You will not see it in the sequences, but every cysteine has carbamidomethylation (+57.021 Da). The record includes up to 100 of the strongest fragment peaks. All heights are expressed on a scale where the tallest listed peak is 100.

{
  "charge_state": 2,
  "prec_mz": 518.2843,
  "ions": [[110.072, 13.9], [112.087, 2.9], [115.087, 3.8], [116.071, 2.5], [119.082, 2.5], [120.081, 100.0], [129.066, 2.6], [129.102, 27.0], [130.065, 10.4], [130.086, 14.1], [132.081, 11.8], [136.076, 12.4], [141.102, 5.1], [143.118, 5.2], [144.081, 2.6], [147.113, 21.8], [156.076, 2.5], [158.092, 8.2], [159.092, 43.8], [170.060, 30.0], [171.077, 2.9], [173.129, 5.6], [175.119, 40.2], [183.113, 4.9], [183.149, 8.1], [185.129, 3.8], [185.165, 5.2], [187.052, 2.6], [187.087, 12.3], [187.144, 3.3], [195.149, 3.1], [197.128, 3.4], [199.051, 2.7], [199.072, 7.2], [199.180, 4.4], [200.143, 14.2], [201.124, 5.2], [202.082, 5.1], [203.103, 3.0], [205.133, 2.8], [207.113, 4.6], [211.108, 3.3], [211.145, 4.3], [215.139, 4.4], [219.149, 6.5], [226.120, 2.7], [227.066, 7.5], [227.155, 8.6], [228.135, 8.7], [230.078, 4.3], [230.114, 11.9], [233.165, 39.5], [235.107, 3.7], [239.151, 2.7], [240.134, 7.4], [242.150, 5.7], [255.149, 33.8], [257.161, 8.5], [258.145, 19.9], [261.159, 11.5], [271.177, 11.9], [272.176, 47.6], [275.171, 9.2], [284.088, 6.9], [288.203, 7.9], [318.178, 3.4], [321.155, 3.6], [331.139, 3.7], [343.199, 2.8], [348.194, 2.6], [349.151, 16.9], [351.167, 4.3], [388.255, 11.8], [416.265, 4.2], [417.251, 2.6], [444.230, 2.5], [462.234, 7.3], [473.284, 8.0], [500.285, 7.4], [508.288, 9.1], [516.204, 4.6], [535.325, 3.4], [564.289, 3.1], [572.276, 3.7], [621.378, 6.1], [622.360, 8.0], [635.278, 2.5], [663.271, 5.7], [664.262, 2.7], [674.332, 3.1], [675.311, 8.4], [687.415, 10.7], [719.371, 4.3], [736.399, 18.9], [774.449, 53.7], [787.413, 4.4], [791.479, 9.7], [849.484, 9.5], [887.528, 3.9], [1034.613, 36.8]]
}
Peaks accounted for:
m/z 120.081: F immonium
m/z 129.102: y1-H2O
m/z 130.086: y1-NH3
m/z 147.113: y1
m/z 159.092: W immonium
m/z 257.161: y2-H2O
m/z 258.145: y2-NH3
m/z 272.176: a2
m/z 275.171: y2
m/z 331.139: int NSF-H2O
m/z 348.194: int SFL
m/z 349.151: int NSF
m/z 388.255: y3
m/z 462.234: int INSF
m/z 535.325: y4
m/z 622.360: y5
m/z 719.371: y6-NH3
m/z 736.399: y6
m/z 849.484: y7
Candidates:
1. WINSFLQK (99%)
Mods: none; Molecular formula: C50H74N12O12; Calculated mass: 1034.5549 Da; Precursor mass error: -0.8 ppm; Order not fixed by the main ion series: none

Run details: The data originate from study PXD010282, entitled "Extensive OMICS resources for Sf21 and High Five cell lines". Species in the dataset: Spodoptera frugiperda and Trichoplusia ni. Sample conditions: strain: Sf21; material: cells; extract: tryptic peptides, high pH reversed-phase prefractionated; method: MaxQuant Andromeda peak list, HCD FTMS. Digestion protease: trypsin. Fragments with a clear isotope pattern were recalculated as singly charged ions.